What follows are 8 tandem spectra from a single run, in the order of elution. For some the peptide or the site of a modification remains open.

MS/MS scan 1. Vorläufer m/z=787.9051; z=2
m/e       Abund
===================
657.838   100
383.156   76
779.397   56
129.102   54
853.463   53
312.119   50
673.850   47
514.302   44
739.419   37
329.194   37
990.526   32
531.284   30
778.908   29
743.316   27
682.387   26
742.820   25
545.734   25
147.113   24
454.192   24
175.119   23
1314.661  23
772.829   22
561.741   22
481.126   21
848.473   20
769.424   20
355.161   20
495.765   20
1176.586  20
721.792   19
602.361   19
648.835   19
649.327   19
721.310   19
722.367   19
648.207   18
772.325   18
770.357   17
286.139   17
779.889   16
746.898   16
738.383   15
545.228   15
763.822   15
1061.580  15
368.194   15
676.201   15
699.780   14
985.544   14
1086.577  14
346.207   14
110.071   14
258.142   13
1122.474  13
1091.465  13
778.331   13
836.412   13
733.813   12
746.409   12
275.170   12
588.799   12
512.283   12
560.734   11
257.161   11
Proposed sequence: VEGLDAHNHSIQVR
P(correct): 75%
Runners-up: VEGLDAHNHSLQVR (20%)
Peak identities (best match):
- imm(H), 110.071
- y1, 175.119
- y2-NH3, 257.161
- a3, 258.142
- b3, 286.139
- y8 2+, 495.765
- y9 2+, 531.284
- y10 2+, 588.799
- y5, 602.361
- y12 2+, 673.850
- y6, 739.419
- precursor-H2O 2+, 778.908
- precursor-NH3 2+, 779.397
- y7, 853.463
- y8, 990.526
- y10, 1176.586

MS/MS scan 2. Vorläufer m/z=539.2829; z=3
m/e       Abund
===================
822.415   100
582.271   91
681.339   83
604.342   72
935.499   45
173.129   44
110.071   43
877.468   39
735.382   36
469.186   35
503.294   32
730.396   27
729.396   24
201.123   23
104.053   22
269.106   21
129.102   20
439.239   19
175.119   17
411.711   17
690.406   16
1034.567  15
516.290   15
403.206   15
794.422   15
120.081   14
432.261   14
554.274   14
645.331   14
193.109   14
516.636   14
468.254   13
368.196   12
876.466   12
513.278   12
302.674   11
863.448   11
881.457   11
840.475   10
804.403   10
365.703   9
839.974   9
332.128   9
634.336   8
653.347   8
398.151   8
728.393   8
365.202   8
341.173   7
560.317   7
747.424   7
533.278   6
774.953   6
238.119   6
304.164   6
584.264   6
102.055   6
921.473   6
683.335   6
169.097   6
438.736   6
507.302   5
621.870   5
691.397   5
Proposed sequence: HMEAIVLSMTAKER
P(correct): 99%
Peak identities:
- imm(E), 102.055
- imm(M), 104.053
- imm(H), 110.071
- internal-LS-CO, 173.129
- y1, 175.119
- internal-LS, 201.123
- b2, 269.106
- y5 2+, 302.674
- y2, 304.164
- internal-MEA, 332.128
- b6 2+, 341.173
- y6 2+, 368.196
- b3, 398.151
- y7 2+, 411.711
- y3, 432.261
- y8 2+, 468.254
- b4, 469.186
- y4, 503.294
- precursor-H2O 3+, 533.278
- a5, 554.274
- b5, 582.271
- y5, 604.342
- a6, 653.347
- b6, 681.339
- y6, 735.382
- b7, 794.422
- y7-H2O, 804.403
- y7, 822.415
- b8-H2O, 863.448
- b8, 881.457
- y8, 935.499
- y9, 1034.567

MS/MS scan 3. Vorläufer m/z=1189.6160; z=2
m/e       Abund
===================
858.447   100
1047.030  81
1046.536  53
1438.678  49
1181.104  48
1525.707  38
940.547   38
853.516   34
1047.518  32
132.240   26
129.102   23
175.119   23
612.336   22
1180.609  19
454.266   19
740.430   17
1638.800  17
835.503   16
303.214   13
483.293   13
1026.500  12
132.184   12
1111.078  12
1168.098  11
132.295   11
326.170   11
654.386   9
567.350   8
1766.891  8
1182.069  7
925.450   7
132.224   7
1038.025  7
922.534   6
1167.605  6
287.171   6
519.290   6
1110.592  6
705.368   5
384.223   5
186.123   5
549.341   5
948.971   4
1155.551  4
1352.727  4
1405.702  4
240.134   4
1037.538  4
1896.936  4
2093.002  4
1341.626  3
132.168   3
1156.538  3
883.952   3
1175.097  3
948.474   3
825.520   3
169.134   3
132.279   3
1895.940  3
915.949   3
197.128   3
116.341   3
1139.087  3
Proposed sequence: TGKPVEKLSPWETGYWSEKR
P(correct): 99%
Peak identities:
- internal-PV-CO, 169.134
- y1, 175.119
- internal-GK, 186.123
- internal-PV, 197.128
- b3, 287.171
- y2, 303.214
- internal-PVE, 326.170
- b4, 384.223
- internal-KPVE, 454.266
- b5, 483.293
- y4, 519.290
- internal-PVEKL, 567.350
- b6, 612.336
- internal-PVEKLS, 654.386
- y5, 705.368
- b7, 740.430
- a8, 825.520
- b8-H2O, 835.503
- b8, 853.516
- y14 2+, 883.952
- b9-H2O, 922.534
- y7, 925.450
- b9, 940.547
- y15 2+, 948.474
- y15 2+ iso1, 948.971
- y8, 1026.500
- y17-NH3 2+, 1038.025
- y17 2+, 1046.536
- y17 2+ iso1, 1047.030
- y18 2+, 1110.592
- y19 2+, 1139.087
- y9, 1155.551
- precursor-H2O 2+, 1180.609
- precursor-NH3 2+, 1181.104
- y10, 1341.626
- b12, 1352.727
- y11, 1438.678
- y12, 1525.707
- y13, 1638.800
- y14, 1766.891
- y15, 1895.940
- y15 iso1, 1896.936

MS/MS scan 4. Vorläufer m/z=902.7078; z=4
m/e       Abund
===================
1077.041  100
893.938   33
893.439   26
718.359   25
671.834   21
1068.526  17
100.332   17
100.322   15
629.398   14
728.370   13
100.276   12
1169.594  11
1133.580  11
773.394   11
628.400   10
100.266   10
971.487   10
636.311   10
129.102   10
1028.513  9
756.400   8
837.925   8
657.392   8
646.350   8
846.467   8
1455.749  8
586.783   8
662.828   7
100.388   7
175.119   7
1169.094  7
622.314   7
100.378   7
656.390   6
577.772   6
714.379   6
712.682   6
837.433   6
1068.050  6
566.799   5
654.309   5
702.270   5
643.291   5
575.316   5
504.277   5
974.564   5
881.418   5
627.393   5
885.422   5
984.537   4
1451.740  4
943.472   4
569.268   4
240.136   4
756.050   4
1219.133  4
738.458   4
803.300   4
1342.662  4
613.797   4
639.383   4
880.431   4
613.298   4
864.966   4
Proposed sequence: EKGKEENQTQVALPNGGNFDYNSIKTVAASGNVK
P(correct): 90%
Peak identities:
- y1-H2O, 129.102
- b2-H2O, 240.136
- y5, 504.277
- y6, 575.316
- b10-H2O 2+, 577.772
- b10 2+, 586.783
- b11 2+, 636.311
- y7, 646.350
- b12-H2O 2+, 662.828
- b12 2+, 671.834
- y21 3+, 718.359
- b13 2+, 728.370
- y22 3+, 756.050
- y9, 846.467
- y19 2+, 971.487
- y10, 974.564
- y20 2+, 1028.513
- y21-NH3 2+, 1068.526
- y21 2+, 1077.041
- y22 2+, 1133.580
- y23 2+, 1169.094
- y23 2+ iso1, 1169.594
- b12, 1342.662
- b13, 1455.749

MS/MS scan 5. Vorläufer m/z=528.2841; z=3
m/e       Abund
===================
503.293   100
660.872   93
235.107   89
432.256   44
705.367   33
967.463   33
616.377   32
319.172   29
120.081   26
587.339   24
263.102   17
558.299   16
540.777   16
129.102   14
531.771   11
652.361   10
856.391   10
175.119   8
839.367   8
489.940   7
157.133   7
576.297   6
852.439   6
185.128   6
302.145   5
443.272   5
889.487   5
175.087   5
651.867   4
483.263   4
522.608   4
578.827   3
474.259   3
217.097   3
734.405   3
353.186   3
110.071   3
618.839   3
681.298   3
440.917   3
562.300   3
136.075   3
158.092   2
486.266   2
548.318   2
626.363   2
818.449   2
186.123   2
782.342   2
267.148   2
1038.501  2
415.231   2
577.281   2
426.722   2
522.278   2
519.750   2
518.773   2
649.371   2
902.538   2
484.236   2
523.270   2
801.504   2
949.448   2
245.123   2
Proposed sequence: DFFDRTGKIAIGSR
P(correct): 99%
Peak identities:
- imm(F), 120.081
- internal-IA-CO, 157.133
- y1-NH3, 158.092
- y1, 175.119
- internal-IA, 185.128
- internal-GK, 186.123
- a2, 235.107
- y2-NH3, 245.123
- b2, 263.102
- y3-NH3, 302.145
- y3, 319.172
- y4-NH3, 415.231
- y4, 432.256
- y12 3+, 440.917
- internal-RTGK, 443.272
- b8 2+, 484.236
- y5-NH3, 486.266
- y13 3+, 489.940
- y5, 503.293
- precursor-H2O 3+, 522.278
- precursor-NH3 3+, 522.608
- b9-H2O 2+, 531.771
- b9 2+, 540.777
- b10 2+, 576.297
- y11-NH3 2+, 578.827
- y11 2+, 587.339
- y6, 616.377
- y12-H2O 2+, 651.867
- y12-NH3 2+, 652.361
- y12 2+, 660.872
- b5, 681.298
- y13 2+, 734.405
- b6, 782.342
- b7, 839.367
- y9, 902.538
- b8-H2O, 949.448
- b8, 967.463

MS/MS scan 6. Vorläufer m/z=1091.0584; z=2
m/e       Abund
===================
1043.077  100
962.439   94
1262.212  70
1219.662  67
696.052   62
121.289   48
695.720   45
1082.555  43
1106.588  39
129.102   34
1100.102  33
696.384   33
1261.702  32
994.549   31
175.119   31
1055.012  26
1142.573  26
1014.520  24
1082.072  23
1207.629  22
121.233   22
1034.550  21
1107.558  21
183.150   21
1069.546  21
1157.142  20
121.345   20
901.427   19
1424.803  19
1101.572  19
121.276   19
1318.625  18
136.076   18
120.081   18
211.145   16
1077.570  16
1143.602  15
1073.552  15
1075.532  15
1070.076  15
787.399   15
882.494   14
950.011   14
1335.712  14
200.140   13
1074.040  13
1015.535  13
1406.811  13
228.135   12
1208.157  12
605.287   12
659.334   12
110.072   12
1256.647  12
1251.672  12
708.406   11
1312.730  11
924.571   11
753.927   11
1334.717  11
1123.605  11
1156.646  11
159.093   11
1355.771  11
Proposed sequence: FWRDLEDIPATEVFSVTR
P(correct): 90%
Peak identities:
- imm(F), 120.081
- imm(W), 159.093
- y1, 175.119
- b4, 605.287
- y12-NH3 2+, 659.334
- y6, 708.406
- b7, 962.439
- b8, 1075.532
- precursor-NH3 2+, 1082.555
- y10, 1106.588
- y11, 1219.662
- y12, 1334.717
- y12 iso1, 1335.712

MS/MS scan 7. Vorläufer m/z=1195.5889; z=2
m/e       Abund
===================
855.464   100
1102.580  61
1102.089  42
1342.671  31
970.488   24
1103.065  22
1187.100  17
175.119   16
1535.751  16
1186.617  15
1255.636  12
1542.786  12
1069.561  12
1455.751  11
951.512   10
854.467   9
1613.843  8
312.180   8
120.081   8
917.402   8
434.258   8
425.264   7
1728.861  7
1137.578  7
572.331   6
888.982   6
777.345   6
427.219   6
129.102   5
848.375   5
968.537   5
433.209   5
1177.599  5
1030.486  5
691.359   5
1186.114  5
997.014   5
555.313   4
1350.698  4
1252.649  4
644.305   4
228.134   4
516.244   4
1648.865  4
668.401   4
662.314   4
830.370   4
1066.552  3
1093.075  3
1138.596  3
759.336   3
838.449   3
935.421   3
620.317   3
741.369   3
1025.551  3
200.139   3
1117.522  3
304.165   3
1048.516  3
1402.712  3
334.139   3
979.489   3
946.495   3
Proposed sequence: VGFETQDASISWVDPWFLHR
P(correct): 99%
Peak identities:
- imm(F), 120.081
- a2, 129.102
- y1, 175.119
- b3, 304.165
- y2, 312.180
- internal-GFE, 334.139
- y3, 425.264
- b4, 433.209
- b5-H2O, 516.244
- y4-NH3, 555.313
- y4, 572.331
- b6-H2O, 644.305
- b6, 662.314
- b7-H2O, 759.336
- b7, 777.345
- b8-H2O, 830.370
- y6-NH3, 838.449
- b8, 848.375
- y6, 855.464
- b9-H2O, 917.402
- b9, 935.421
- y7, 970.488
- y16 2+, 979.489
- b10-H2O, 1030.486
- y8, 1069.561
- y18 2+, 1117.522
- y9, 1255.636
- y10, 1342.671
- y11, 1455.751
- y12, 1542.786
- y13, 1613.843
- y14, 1728.861

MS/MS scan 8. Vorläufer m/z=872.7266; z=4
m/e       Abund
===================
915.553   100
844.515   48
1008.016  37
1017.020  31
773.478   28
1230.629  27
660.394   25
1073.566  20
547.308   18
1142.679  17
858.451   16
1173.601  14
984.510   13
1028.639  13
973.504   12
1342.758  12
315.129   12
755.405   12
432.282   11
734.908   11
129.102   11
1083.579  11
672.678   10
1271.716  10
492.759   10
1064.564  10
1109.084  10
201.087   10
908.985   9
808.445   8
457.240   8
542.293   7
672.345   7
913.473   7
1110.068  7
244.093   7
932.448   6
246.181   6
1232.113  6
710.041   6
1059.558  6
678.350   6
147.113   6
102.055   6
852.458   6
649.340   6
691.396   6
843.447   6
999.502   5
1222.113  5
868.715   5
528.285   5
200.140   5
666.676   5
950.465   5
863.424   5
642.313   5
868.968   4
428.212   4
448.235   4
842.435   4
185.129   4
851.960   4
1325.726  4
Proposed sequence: VDKNANISAAVGKLSFSNESIAENIAALIDSVVK
P(correct): 99%
Peak identities:
- imm(E), 102.055
- y1-H2O, 129.102
- y1, 147.113
- internal-IA, 185.129
- internal-AE, 201.087
- internal-NE, 244.093
- y2, 246.181
- internal-AEN, 315.129
- internal-IAEN, 428.212
- y4, 432.282
- b9-H2O 2+, 448.235
- b4, 457.240
- b10 2+, 492.759
- b11 2+, 542.293
- y5, 547.308
- b19 3+, 649.340
- y6, 660.394
- b20 3+, 678.350
- b14 2+, 691.396
- b15 2+, 734.908
- b7, 755.405
- y7, 773.478
- b16 2+, 808.445
- b8, 842.435
- b17-NH3 2+, 843.447
- y8, 844.515
- b17 2+, 851.960
- b17 2+ iso1, 852.458
- b25 3+, 858.451
- b18 2+, 908.985
- b9, 913.473
- y9, 915.553
- b19 2+, 973.504
- b10, 984.510
- b20-H2O 2+, 1008.016
- b20 2+, 1017.020
- y10, 1028.639
- b21-H2O 2+, 1064.564
- b21 2+, 1073.566
- b11, 1083.579
- b22 2+, 1109.084
- y11, 1142.679
- b23 2+, 1173.601
- b24-NH3 2+, 1222.113
- b24 2+, 1230.629
- y12, 1271.716
- y13-NH3, 1325.726
- y13, 1342.758

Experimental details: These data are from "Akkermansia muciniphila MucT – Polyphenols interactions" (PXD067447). Sample source (organism): Akkermansia muciniphila ATCC BAA-835. Recorded for this sample: strain: MucT (ATCC BAA-835); material: cells; medium: basal medium; treatment: vehicle control; time: 12 h. Digestion enzyme: trypsin. Measured on Orbitrap Exploris 480 (HCD).